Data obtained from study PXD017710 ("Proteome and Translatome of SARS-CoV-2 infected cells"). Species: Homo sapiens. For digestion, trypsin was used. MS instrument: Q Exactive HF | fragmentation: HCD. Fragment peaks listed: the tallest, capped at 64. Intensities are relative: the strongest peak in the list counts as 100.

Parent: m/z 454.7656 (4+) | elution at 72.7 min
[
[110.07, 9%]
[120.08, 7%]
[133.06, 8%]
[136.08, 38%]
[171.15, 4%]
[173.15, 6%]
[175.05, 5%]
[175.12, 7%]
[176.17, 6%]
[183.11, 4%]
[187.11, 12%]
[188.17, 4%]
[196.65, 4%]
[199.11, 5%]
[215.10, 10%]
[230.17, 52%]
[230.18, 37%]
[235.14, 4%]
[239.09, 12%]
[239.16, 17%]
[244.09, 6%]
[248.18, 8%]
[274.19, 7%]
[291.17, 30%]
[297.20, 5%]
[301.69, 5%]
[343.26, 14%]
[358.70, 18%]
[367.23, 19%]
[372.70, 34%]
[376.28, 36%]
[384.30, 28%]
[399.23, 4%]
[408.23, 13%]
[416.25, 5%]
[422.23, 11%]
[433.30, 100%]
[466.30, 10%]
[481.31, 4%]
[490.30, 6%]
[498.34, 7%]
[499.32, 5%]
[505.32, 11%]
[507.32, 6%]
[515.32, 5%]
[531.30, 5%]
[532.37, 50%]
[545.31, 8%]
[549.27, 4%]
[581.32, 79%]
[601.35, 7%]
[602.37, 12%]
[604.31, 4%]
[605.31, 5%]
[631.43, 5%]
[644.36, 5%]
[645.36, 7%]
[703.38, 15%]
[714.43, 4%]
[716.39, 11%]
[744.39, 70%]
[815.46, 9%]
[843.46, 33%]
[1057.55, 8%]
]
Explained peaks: 110.07 immonium H, 136.08 immonium Y, 187.11 int(VD-CO), 215.10 int(VD), 230.17 cleaved tag, 244.09 int(DQ), 291.17 b_3²⁺, 367.23 b_1, 372.70 b_4²⁺, 376.28 y_1, 422.23 b_5²⁺, 433.30 y_2, 466.30 b_2, 532.37 y_3, 581.32 b_3, 631.43 y_4, 716.39 a_4, 744.39 b_4, 815.46 a_5, 843.46 b_5, 1057.55 b_7
Candidate: (tmt)-HVDYVVDQVVGK(tmt) (prob. 99%)
Modifications: a TMT 6/10/11-plex tag on the N-terminus and a TMT 6/10/11-plex tag on K12
Formula: C77[13C]8H136N18[15N]2O23
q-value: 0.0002
Residues whose order the peaks leave open: V6-D7